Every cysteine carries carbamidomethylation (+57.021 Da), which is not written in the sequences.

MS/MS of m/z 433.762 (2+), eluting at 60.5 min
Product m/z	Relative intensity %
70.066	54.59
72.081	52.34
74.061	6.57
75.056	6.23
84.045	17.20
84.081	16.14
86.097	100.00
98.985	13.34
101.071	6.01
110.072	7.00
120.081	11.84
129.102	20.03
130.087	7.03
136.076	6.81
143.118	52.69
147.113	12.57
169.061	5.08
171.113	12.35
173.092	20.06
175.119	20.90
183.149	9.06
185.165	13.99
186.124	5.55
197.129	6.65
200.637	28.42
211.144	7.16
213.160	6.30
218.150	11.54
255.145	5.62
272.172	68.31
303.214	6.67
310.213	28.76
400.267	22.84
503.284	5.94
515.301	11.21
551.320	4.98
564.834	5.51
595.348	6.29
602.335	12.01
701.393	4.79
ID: T[Dehydrated]LLVADPR (confidence 0.85)
Mods: dehydration on T1 | Formula: C39H67N11O11 | Share of listed intensity explained: 60% | Source protein: Small ribosomal subunit protein uS9 (RPS16, P62249) | Location: 118-125 | Observed mass: 865.509 Da
Matched peaks:
mz,ion
70.07,imm(P)
72.08,imm(V)
86.10,imm(L/I)
143.12,internal-VA-CO
171.11,internal-VA
175.12,y1
185.17,internal-LV-CO
197.13,b2
213.16,internal-LV
255.15,y2-NH3
272.17,y2
310.21,b3
595.35,b6

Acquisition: Sample origin: Homo sapiens. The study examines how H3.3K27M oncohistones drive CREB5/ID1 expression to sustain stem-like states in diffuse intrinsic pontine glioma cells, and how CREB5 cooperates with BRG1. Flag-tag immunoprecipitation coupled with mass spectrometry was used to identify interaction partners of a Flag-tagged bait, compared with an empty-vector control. Recorded for this sample: material: anti-Flag immunoprecipitate from whole-cell lysate; extract: Flag affinity pull-down, SDS-PAGE gel bands. Protein cleavage by trypsin. Tandem mass spectra were obtained on Q Exactive HF by means of HCD fragmentation.